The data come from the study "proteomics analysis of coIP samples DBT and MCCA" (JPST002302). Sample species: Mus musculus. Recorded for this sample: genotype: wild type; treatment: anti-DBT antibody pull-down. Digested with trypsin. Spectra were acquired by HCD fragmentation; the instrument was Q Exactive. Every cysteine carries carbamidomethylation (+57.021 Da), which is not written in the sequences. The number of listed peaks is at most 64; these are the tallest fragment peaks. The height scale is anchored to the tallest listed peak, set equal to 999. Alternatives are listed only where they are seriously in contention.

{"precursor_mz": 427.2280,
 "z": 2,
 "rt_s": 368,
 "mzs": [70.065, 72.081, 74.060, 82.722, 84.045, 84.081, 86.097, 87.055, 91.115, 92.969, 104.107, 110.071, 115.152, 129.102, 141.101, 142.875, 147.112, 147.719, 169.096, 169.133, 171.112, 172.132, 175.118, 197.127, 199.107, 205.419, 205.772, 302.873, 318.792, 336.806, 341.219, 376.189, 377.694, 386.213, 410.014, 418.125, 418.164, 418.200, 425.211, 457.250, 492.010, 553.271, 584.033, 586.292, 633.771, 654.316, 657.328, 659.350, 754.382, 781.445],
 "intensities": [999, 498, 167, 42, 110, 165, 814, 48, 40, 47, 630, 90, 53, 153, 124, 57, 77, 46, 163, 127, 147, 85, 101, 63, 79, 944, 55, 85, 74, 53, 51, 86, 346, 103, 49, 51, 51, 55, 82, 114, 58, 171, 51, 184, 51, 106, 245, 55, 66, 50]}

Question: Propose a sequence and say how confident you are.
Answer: VPAEAPNR
Chance of being right: 99%

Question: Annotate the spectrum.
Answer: 70.065 imm. P, 72.081 imm. V, 377.694 y7++, 657.328 y6, 586.292 y5, 169.133 a2, 457.250 y4, 84.045 imm. E-H2O, 386.213 y3, 175.118 y1, 754.382 y7, 197.127 b2, 87.055 imm. N

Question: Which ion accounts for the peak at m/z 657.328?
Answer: It is y6 at m/z 657.328: the last 6 residues (AEAPNR), charge 1+.